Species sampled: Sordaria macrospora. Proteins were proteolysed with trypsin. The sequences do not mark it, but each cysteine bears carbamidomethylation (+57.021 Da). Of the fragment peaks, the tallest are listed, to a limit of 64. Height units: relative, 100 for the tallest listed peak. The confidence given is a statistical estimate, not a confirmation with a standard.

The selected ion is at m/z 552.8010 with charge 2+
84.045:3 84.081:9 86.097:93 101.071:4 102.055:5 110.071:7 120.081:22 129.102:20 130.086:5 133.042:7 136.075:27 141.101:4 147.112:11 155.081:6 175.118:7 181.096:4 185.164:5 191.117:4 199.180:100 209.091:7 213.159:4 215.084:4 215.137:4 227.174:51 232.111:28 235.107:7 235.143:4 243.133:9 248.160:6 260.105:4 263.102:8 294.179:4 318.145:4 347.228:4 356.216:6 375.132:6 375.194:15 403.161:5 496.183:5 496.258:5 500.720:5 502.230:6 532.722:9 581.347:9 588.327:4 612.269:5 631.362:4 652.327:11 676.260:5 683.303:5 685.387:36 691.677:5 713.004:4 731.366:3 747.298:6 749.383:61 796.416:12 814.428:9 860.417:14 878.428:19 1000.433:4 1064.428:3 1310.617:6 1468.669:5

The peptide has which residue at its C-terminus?
Lysine (K).

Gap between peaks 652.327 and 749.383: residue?
The difference is 97.056, which corresponds to proline (P), residue mass 97.053.

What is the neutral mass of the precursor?
1103.587 Da. Working: subtract the proton mass 1.00728 from the m/z, then multiply by 2.

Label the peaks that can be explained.
y1 at 147.112; y2 at 248.160; y3 at 347.228; y6 at 652.327; y7 at 749.383; y7++ at 375.194; y8 at 878.428; y9++ at 496.258; b2 at 227.174; b3 at 356.216; y1-H2O at 129.102; y1-NH3 at 130.086; y7-CH4SO at 685.387; y7-H2O at 731.366; y8-CH4SO at 814.428; y8-H2O at 860.417; a2 at 199.180; internal-PG at 155.081; internal-IE-CO at 215.137; internal-IE at 243.133; internal-PGTM[Oxidation] at 403.161; internal-PGTM[Oxidation]V at 502.230; E-H2O immonium at 84.045; K-NH3 immonium at 84.081; L/I immonium at 86.097; E immonium at 102.055

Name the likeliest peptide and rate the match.
IIEPGTM[Oxidation]VTK
Probability: 99%

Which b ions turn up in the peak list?
b2 and b3.